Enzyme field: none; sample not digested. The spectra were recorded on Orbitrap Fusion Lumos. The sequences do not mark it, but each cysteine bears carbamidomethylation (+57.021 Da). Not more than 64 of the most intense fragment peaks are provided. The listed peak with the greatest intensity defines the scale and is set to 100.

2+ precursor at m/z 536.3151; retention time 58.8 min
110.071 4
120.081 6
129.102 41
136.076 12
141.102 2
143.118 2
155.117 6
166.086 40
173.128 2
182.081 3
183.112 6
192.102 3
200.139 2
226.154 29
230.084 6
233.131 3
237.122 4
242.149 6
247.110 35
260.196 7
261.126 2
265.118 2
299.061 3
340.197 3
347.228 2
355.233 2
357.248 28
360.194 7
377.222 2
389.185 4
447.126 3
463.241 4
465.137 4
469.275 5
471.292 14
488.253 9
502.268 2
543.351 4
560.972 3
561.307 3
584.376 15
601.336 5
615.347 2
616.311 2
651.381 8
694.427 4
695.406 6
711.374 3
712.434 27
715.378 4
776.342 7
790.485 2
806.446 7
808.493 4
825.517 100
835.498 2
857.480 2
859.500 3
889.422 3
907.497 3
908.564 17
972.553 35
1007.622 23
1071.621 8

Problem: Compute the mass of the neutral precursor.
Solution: 1070.616 Da; that is (m/z − 1.00728) times 2.

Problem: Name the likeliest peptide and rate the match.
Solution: VM(+15.99)LQINPKL (prob. 99%)

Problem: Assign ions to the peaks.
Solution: {"y7": 825.517, "b2": 247.110, "y8": 972.553, "internal PK": 226.154, "y3": 357.248, "y6": 712.434, "y5": 584.376, "y4": 471.292, "b4": 488.253, "parent": 1071.621, "b6-CH4SO": 651.381, "b3": 360.194, "y2": 260.196, "internal LQ": 242.149, "b2-CH4SO": 183.112, "y6-NH3": 695.406, "internal LQIN": 469.275, "b5": 601.336, "b6": 715.378, "internal M(+15.99)LQ": 389.185, "y7-NH3": 808.493, "internal NPK": 340.197, "internal M(+15.99)L-CO": 233.131, "internal M(+15.99)L": 261.126, "internal LQI": 355.233, "internal M(+15.99)LQI": 502.268}

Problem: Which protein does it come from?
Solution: Girdin (CCDC88A, Q3V6T2, Homo sapiens), residues 51 to 59.

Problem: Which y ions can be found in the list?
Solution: y2, y3, y4, y5, y6, y7 and y8.